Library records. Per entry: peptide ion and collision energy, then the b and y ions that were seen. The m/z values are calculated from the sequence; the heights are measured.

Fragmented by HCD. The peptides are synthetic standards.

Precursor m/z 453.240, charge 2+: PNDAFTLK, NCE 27
* 147.113	62.3 y(1)
* 212.103	35.3 b(2)
* 260.197	14.7 y(2)
* 327.130	18.1 b(3)
* 361.245	13.6 y(3)
* 398.167	10.1 b(4)
* 508.313	10.8 y(4)
* 545.235	4.4 b(5)
* 579.350	19.3 y(5)
* 646.283	8.3 b(6)
* 694.377	65.5 y(6)
* 759.367	3.7 b(7)
* 808.420	100.0 y(7)

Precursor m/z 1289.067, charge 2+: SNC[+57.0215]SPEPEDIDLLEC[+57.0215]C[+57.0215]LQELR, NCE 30
* 175.119	27.9 y(1)
* 202.082	27.2 b(2)
* 288.203	27.5 y(2)
* 362.113	44.0 b(3)
* 417.246	28.2 y(3)
* 449.145	24.9 b(4)
* 545.304	33.9 y(4)
* 546.198	3.3 b(5)
* 658.388	13.9 y(5)
* 675.240	24.8 b(6)
* 818.419	23.3 y(6)
* 901.336	3.2 b(8)
* 951.950	51.2 y(15)^2
* 978.450	76.9 y(7)
* 1064.998	33.7 y(17)^2
* 1107.492	100.0 y(8)
* 1108.514	54.3 y(18)^2
* 1129.447	2.7 b(10)
* 1220.576	60.8 y(9)
* 1244.474	4.2 b(11)
* 1333.660	44.2 y(10)
* 1448.687	56.8 y(11)
* 1561.771	21.5 y(12)
* 1676.798	13.5 y(13)
* 1902.894	23.5 y(15)

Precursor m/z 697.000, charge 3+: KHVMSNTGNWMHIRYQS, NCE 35
* 106.050	6.7 y(1)
* 266.161	22.8 b(2)
* 365.230	18.2 b(3)
* 402.212	25.3 y(6)^2
* 485.232	6.5 b(9)^2
* 496.270	6.3 b(4)
* 553.273	52.9 y(4)
* 666.357	56.5 y(5)
* 697.345	70.4 b(6)
* 803.416	100.0 y(6)
* 855.414	5.5 b(8)
* 862.885	13.8 y(14)^2
* 934.456	51.7 y(7)
* 969.457	17.3 b(9)
* 1120.536	25.7 y(8)
* 1155.536	7.6 b(10)
* 1291.600	8.9 y(10)
* 1392.648	5.5 y(11)

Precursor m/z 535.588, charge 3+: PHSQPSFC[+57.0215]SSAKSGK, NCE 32
* 147.113	43.7 y(1)
* 204.134	53.8 y(2)
* 235.119	84.8 b(2)
* 274.135	9.9 b(5)^2
* 289.169	11.8 y(6)^2
* 291.166	31.9 y(3)
* 317.651	11.4 b(6)^2
* 322.151	8.1 b(3)
* 391.185	9.2 b(7)^2
* 412.700	32.1 y(8)^2
* 419.261	15.8 y(4)
* 450.210	69.3 b(4)
* 490.298	27.0 y(5)
* 577.330	52.3 y(6)
* 578.277	53.9 y(11)^2
* 634.294	49.3 b(6)
* 664.362	100.0 y(7)
* 685.822	17.4 y(13)^2
* 754.352	15.9 y(14)^2
* 781.363	35.1 b(7)
* 824.393	69.1 y(8)
* 971.461	31.7 y(9)
* 1058.494	13.3 y(10)
* 1155.546	12.9 y(11)

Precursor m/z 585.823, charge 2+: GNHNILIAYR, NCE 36
* 172.072	2.5 b(2)
* 175.119	31.5 y(1)
* 309.131	25.3 b(3)
* 338.182	8.3 y(2)
* 409.219	27.9 y(3)
* 423.173	18.2 b(4)
* 500.290	19.5 y(8)^2
* 522.303	37.0 y(4)
* 536.258	8.7 b(5)
* 635.388	75.9 y(5)
* 649.342	3.4 b(6)
* 748.472	69.4 y(6)
* 862.515	100.0 y(7)
* 999.573	7.0 y(8)

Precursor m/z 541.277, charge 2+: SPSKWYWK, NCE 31
* 147.113	50.1 y(1)
* 185.092	41.4 b(2)
* 272.124	7.6 b(3)
* 333.192	39.9 y(2)
* 400.219	12.2 b(4)
* 405.719	4.0 y(5)^2
* 449.235	18.1 y(6)^2
* 468.224	2.8 b(7)^2
* 496.255	24.9 y(3)
* 497.761	100.0 y(7)^2
* 586.298	13.2 b(5)
* 682.335	46.1 y(4)
* 749.362	28.4 b(6)
* 810.430	25.5 y(5)
* 897.462	79.3 y(6)
* 935.441	16.5 b(7)
* 994.515	7.6 y(7)